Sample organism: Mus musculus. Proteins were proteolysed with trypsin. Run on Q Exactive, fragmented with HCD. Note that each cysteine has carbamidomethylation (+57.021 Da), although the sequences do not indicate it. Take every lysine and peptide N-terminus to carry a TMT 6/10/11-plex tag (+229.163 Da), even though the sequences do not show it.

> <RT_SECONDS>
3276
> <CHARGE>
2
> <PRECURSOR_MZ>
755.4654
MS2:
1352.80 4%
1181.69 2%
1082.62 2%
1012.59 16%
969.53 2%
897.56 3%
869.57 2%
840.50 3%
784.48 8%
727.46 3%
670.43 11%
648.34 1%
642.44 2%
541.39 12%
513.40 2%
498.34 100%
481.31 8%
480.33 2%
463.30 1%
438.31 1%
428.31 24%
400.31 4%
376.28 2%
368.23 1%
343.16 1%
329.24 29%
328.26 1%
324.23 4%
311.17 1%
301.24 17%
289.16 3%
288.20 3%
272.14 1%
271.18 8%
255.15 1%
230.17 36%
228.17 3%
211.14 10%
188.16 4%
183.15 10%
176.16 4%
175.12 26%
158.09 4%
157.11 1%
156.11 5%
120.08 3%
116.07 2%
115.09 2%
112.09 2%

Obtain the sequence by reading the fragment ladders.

The precursor sits at m/z 755.4654 with charge 2+, so the neutral mass is 1508.916 Da.

y ladder as read from the C-terminus, with water plus a proton (19.018) as the base:
y1 175.12: +156.10 = R
y2 288.20: +113.08 = L/I
y4 498.34: +210.14 = a gap (could be L/I + P, in either order)
y(n) 840.50: +342.16 = a gap of unknown composition
y(n) 969.53: +129.03 = E
y(n) 1082.62: +113.09 = L/I
y(n) 1181.69: +99.07 = V
From the final y ion to the full peptide (MH+): 328.23 = V with the terminal +229.16

b ladder (N-terminus first), start = proton (1.007):
b1 329.24: +328.23 = V with the terminal +229.16
b2 428.31: +99.07 = V
b3 541.39: +113.08 = L/I
b4 670.43: +129.04 = E
b5 727.46: +57.03 = G
b6 784.48: +57.02 = G
b7 897.56: +113.08 = L/I
b8 1012.59: +115.03 = D

That gives VVLEGGLD[210.14]LR; these steps do not settle the rest. Each L may be isoleucine.

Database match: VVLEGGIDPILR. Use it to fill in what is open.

Gap 210.14 -> PI (210.137)
Whole peptide: calculated 1508.913 Da, measured 1508.916.

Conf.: 0.99
Annotation:
mz,ion
112.09,imm. R-NH3
157.11,y1-H2O
158.09,y1-NH3
175.12,y1
183.15,internal PI-CO
211.14,internal PI
230.17,whole tag
271.18,y2-NH3
288.20,y2
301.24,a1
324.23,internal PIL
329.24,b1
343.16,internal GGID
400.31,a2
428.31,b2
480.33,y4-H2O
481.31,y4-NH3
498.34,y4
513.40,a3
541.39,b3
642.44,a4
670.43,b4
727.46,b5
784.48,b6
840.50,y8
869.57,a7
897.56,b7
969.53,y9
1012.59,b8
1082.62,y10
1181.69,y11